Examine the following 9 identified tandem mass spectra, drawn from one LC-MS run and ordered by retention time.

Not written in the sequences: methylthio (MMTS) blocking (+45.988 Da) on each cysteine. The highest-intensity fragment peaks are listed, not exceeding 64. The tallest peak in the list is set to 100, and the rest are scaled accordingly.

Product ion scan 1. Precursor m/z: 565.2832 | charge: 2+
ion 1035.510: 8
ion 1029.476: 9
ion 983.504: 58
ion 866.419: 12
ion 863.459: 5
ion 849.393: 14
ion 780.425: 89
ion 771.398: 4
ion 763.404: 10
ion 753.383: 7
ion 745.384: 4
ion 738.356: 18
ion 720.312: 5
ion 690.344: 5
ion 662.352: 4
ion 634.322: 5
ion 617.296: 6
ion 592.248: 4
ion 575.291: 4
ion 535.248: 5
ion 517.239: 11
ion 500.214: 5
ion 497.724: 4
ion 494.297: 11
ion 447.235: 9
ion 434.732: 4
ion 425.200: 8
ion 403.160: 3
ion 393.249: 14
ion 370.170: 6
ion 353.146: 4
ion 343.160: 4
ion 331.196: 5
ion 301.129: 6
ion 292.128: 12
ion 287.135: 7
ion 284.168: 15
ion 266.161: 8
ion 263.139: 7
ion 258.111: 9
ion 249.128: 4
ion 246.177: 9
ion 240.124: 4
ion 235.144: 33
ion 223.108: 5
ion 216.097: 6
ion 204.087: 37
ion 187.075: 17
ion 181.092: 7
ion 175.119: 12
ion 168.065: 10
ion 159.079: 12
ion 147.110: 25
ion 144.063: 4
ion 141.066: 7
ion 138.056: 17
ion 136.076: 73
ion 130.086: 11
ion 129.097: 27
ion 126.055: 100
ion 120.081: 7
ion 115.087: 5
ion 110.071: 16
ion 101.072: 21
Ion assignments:
- 147.11: y1 +K
- 284.17: y2 +H
- 447.24: y3 +Y
- 575.29: y4 +Q
- 738.36: y5 +Y
- 866.42: y6 +Q
- 1029.48: y7 +Y
- 263.14: b2 +VY
- 130.09: y1-NH3
- 266.16: y2-H2O
- 849.39: y6-NH3
- 425.20: y6-NH3 2+
- 235.14: a2
- 592.25: internal YQYH
- 101.07: immonium Q
- 110.07: immonium H
- 136.08: immonium Y
Rank 1: VYQYQYHK with an M+1 precursor
How sure: good
Modified residues: none; Intensity explained: 32%; Stretches of unproven order: none

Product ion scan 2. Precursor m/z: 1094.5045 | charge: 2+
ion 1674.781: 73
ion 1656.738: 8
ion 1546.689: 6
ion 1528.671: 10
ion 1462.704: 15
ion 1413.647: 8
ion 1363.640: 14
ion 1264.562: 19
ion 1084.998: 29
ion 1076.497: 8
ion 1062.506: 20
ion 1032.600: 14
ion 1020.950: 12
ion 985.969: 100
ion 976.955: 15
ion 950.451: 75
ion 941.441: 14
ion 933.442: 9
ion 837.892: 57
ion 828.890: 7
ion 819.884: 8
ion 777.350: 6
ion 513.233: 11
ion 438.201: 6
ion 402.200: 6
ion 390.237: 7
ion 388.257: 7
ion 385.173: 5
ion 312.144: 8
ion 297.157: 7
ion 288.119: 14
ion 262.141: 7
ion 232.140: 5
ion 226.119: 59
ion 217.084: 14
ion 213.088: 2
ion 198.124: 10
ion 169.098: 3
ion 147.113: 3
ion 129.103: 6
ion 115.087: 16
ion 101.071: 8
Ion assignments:
- 147.11: y1 +K
- 262.14: y2 +D
- 390.24: y3 +K
- 777.35: y6 +EEE
- 1062.51: y8 +ER
- 1264.56: y10 +SD
- 1363.64: y11 +V
- 1462.70: y12 +V
- 1674.78: y14 +PD
- 837.89: y14 2+
- 950.45: y16 2+ +PQ
- 985.97: y17 2+ +A
- 217.08: b2 +TD
- 288.12: b3 +A
- 385.17: b4 +P
- 513.23: b5 +Q
- 1020.95: b18 2+
- 129.10: y1-H2O
- 828.89: y14-H2O 2+
- 941.44: y16-H2O 2+
- 976.96: y17-H2O 2+
- 1085.00: precursor-H2O 2+
- 169.10: internal AP
- 198.12: internal PQ-CO
- 213.09: internal PD
- 226.12: internal PQ
- 297.16: internal APQ
- 438.20: internal PQPD
- 101.07: immonium Q
Rank 1: TDAPQPDVVSDEREEEKDK with an M+1 precursor
How sure: firm
Modified residues: none; Intensity explained: 85%; Stretches of unproven order: T1-D2, P6-D7, S10-D11, E12-R13

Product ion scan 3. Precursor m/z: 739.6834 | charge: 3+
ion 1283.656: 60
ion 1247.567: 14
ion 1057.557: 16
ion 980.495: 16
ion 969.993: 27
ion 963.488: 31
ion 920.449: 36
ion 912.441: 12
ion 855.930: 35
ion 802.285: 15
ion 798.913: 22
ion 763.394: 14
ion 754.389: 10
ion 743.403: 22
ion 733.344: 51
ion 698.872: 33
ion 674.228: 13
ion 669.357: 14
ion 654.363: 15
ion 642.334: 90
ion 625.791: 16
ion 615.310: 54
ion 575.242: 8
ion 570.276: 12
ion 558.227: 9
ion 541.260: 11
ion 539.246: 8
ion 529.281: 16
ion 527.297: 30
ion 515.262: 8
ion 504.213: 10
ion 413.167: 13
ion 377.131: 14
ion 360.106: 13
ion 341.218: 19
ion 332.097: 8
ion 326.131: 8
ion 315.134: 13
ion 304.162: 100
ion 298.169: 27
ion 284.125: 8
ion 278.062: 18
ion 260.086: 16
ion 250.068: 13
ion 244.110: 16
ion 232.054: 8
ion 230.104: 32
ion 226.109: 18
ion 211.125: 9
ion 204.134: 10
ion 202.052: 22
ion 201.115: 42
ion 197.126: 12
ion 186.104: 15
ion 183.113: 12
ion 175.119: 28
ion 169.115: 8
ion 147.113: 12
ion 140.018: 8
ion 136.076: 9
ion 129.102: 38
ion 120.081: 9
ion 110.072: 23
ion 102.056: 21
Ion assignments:
- 175.12: y1 +R
- 304.16: y2 +E
- 615.31: y5 +PVD
- 743.40: y6 +K
- 1057.56: y9 +GEK
- 529.28: y9 2+
- 1283.66: y11 +PE
- 642.33: y11 2+
- 698.87: y12 2+ +L
- 763.39: y13 2+ +E
- 798.91: y14 2+ +A
- 855.93: y15 2+ +N
- 920.45: y16 2+ +E
- 969.99: y17 2+ +V
- 278.06: b2 +QC
- 377.13: b3 +V
- 754.39: y13-H2O 2+
- 360.11: b3-NH3
- 674.23: b6-NH3
- 802.29: b7-H2O
- 250.07: a2
- 733.34: precursor-H2O 3+
- 197.13: internal PV
- 284.13: internal PEG
- 413.17: internal PEGE
- 541.26: internal PEGEK
- 669.36: internal PEGEKK
- 102.06: immonium E
Rank 1: QCVENAELPEGEKKPVDER with an M+1 precursor
How sure: firm
Modified residues: only the fixed ones; Intensity explained: 58%; Stretches of unproven order: Q1-C2, P9-E10, G11-K13, P15-D17

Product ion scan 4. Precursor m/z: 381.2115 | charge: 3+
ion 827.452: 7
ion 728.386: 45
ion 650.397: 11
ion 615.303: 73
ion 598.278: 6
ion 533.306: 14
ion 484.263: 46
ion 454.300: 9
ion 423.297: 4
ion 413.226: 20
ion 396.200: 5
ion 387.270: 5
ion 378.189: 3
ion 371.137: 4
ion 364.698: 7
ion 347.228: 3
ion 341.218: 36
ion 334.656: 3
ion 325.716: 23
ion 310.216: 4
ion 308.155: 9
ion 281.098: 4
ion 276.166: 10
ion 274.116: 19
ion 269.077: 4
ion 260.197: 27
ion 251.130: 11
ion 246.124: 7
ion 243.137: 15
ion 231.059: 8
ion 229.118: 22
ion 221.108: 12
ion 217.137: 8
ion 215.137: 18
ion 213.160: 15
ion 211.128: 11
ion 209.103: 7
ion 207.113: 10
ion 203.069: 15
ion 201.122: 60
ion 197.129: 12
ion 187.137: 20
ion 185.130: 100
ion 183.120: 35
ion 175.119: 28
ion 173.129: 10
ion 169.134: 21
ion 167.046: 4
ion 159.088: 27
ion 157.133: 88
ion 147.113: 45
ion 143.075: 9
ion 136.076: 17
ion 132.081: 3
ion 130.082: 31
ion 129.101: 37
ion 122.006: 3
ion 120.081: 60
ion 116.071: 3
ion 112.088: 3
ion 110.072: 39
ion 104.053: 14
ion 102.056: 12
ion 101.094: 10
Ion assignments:
- 175.12: y1 +R
- 276.17: y2 +T
- 413.23: y3 +H
- 484.26: y4 +A
- 615.30: y5 +M
- 308.16: y5 2+
- 728.39: y6 +I
- 364.70: y6 2+
- 827.45: y7 +V
- 185.13: b2 +AL
- 396.20: y3-NH3
- 598.28: y5-NH3
- 157.13: a2
- 201.12: internal EV-CO
- 209.10: internal AH
- 213.16: internal VI
- 229.12: internal EV
- 102.06: immonium E
- 104.05: immonium M
- 110.07: immonium H
- 112.09: immonium R-NH3
Rank 1: ALEVIMAHTR with an M+1 precursor
How sure: firm
Modified residues: none; Intensity explained: 49%; Stretches of unproven order: A1-L2

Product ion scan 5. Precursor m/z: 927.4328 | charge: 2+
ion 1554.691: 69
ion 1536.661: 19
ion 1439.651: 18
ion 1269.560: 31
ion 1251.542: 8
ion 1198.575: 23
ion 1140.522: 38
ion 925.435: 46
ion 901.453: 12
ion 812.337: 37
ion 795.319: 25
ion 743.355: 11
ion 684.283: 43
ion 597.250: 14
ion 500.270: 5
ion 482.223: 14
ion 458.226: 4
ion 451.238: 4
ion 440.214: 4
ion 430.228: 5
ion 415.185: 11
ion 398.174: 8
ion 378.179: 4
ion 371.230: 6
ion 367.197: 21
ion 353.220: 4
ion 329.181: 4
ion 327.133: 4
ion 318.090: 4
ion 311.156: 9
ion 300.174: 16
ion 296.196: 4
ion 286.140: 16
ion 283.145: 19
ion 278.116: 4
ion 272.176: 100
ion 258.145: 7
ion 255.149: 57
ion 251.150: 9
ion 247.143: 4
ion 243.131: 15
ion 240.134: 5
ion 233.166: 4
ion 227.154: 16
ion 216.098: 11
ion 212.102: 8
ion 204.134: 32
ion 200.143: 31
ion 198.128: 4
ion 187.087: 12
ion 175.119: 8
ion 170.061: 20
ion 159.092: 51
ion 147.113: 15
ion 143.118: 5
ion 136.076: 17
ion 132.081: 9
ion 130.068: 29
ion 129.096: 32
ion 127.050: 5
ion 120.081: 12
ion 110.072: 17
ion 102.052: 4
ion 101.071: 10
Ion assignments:
- 147.11: y1 +K
- 204.13: y2 +G
- 367.20: y3 +Y
- 482.22: y4 +D
- 597.25: y5 +D
- 684.28: y6 +S
- 812.34: y7 +Q
- 925.44: y8 +I
- 1140.52: y10 +SQ
- 1269.56: y11 +E
- 1439.65: y13 +GL
- 1554.69: y14 +N(deam)
- 300.17: b2 +WL
- 795.32: y7-NH3
- 1251.54: y11-H2O
- 398.17: b3-NH3
- 272.18: a2
- 216.10: internal SQ
- 286.14: internal LN(deam)G
- 329.18: internal SQI
- 415.19: internal N(deam)GLE
- 458.23: internal LESQ
- 101.07: immonium Q
- 136.08: immonium Y
- 159.09: immonium W
Rank 1: WLN(deam)GLESQIQSDDYGK
How sure: good
Modified residues: deamidation on N3; Mass error: +1.7 ppm; Intensity explained: 60%; Stretches of unproven order: W1-L2, G4-L5, S7-Q8

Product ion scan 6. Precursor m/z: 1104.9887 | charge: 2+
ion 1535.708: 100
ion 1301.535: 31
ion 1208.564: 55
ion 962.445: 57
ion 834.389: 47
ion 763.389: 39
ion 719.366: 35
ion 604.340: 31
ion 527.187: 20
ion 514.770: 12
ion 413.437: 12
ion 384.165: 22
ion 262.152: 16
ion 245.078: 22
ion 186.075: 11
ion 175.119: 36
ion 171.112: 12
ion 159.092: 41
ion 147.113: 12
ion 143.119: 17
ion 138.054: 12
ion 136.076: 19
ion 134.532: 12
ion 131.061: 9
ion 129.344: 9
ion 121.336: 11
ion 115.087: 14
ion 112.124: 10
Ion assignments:
- 175.12: y1 +R
- 262.15: y2 +S
- 604.34: y5 +TQL
- 719.37: y6 +D
- 834.39: y7 +N(deam)
- 962.45: y8 +Q
- 1535.71: y13
- 527.19: b5-H2O
- 245.08: internal DE
- 159.09: immonium W
Rank 1: EGGWDEPTEFVQN(deam)DTQLSR
How sure: good
Modified residues: deamidation on N13; Mass error: +1.0 ppm; Intensity explained: 56%; Stretches of unproven order: E1-E6, P7-V11, T15-L17

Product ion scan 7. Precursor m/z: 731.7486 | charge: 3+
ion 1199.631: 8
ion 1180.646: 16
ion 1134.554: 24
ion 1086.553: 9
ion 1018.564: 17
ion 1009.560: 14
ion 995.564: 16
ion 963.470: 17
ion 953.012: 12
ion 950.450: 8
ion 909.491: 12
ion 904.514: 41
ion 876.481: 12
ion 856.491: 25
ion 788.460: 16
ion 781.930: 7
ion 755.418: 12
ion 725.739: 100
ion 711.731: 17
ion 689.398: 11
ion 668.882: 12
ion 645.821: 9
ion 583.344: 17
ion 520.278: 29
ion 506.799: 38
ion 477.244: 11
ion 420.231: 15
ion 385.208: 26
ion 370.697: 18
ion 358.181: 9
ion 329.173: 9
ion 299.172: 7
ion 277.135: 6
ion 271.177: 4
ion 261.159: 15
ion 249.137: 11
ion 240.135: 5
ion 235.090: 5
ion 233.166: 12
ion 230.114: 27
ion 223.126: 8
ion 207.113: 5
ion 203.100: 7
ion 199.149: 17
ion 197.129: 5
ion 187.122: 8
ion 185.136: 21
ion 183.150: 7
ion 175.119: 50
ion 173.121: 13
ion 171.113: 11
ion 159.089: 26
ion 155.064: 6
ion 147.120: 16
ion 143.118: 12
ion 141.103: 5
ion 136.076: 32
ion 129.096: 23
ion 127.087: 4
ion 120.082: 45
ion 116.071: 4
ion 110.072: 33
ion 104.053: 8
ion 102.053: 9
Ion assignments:
- 175.12: y1 +R
- 856.49: y8
- 506.80: y9 2+ +R
- 904.51: y16 2+
- 1018.56: y18 2+ +LD
- 370.70: b6 2+
- 420.23: b7 2+ +V
- 1180.65: b10 +LLD
- 668.88: b11 2+ +R
- 781.93: b13 2+ +PE
- 909.49: b16 2+ +ALA
- 953.01: b17 2+ +S
- 1009.56: b18 2+ +L
- 271.18: y2-NH3
- 995.56: y9-NH3
- 127.09: b2-NH3 2+
- 725.74: precursor-NH3 3+
- 385.21: internal EALA
- 110.07: immonium H
- 120.08: immonium F
Rank 1: RLDAFHVLLDRPEALASLR with an M+1 precursor
How sure: firm
Modified residues: none; Intensity explained: 48%; Stretches of unproven order: L2-D3, A4-H6, L8-D10, P12-E13, A14-A16

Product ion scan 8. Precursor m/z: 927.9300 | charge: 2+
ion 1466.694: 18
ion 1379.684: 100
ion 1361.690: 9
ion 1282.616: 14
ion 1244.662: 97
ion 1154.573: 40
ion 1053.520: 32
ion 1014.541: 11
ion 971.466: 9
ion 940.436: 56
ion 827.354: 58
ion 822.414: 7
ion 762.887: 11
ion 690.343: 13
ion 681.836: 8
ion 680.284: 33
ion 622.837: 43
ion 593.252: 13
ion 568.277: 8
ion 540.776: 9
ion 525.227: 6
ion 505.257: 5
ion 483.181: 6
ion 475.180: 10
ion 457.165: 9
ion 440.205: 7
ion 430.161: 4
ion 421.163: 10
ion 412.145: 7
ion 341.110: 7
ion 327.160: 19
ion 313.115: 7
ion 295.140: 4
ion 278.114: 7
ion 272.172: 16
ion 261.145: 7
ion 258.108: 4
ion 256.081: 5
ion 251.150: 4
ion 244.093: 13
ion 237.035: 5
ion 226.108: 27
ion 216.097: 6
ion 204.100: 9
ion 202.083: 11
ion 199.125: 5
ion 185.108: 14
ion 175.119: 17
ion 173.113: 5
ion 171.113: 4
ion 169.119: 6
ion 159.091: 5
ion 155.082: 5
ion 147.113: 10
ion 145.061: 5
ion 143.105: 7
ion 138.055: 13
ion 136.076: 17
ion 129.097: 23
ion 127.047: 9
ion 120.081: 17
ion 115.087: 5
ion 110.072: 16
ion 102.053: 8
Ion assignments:
- 175.12: y1 +R
- 272.17: y2 +P
- 421.16: y3 +C
- 593.25: y5 +AT
- 680.28: y6 +S
- 827.35: y7 +F
- 940.44: y8 +L
- 1053.52: y9 +L
- 1154.57: y10 +T
- 1282.62: y11 +Q
- 1379.68: y12 +P
- 690.34: y12 2+
- 1466.69: y13 +S
- 145.06: b2 +GS
- 475.18: b5 +ENS
- 681.84: y12-NH3 2+
- 457.17: b5-H2O
- 202.08: internal NS
- 216.10: internal EN-CO
- 244.09: internal EN
- 102.05: immonium E
- 120.08: immonium F
Rank 1: GSENSPQTLLFSATCPR with an M+1 precursor
How sure: firm
Modified residues: only the fixed ones; Intensity explained: 51%; Stretches of unproven order: G1-S2, E3-N4, A13-T14

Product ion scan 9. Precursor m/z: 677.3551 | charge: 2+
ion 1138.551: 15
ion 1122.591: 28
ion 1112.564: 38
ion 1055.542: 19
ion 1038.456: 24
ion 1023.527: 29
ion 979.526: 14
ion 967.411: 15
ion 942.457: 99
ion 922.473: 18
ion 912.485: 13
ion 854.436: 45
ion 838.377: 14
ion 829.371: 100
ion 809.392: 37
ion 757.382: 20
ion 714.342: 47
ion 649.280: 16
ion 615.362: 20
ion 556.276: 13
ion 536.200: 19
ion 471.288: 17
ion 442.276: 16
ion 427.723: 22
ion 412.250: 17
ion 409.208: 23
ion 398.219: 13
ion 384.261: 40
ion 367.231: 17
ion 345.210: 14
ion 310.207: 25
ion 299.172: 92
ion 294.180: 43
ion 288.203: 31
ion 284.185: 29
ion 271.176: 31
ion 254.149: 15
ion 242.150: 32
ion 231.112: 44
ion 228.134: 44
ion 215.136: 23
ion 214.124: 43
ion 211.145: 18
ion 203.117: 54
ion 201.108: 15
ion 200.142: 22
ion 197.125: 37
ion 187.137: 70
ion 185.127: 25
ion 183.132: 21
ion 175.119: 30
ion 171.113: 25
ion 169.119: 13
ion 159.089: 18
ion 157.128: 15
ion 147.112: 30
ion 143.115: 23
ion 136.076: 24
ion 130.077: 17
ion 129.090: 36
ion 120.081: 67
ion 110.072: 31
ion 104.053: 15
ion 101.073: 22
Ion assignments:
- 147.11: y1 +K
- 294.18: y2 +F
- 409.21: y3 +D
- 556.28: y4 +F
- 714.34: y6 +GT
- 829.37: y7 +N(deam)
- 942.46: y8 +L
- 1055.54: y9 +I
- 1112.56: y10 +G
- 242.15: b3 +GAL
- 299.17: b4 +G
- 412.25: b5 +I
- 271.18: a4
- 384.26: a5
- 120.08: immonium F
Rank 1: GALGILN(deam)GTFDFK
How sure: firm
Modified residues: deamidation on N7; Mass error: -1.5 ppm; Intensity explained: 36%; Stretches of unproven order: G1-L3, G8-T9

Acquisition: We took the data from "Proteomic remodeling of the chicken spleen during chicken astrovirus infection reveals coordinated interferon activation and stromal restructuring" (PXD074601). Source species: Gallus gallus. Recorded for this sample: strain: specific-pathogen-free White Leghorn; material: spleen; time: 4 days post-infection. Digestion protease: trypsin. Run on Q Exactive.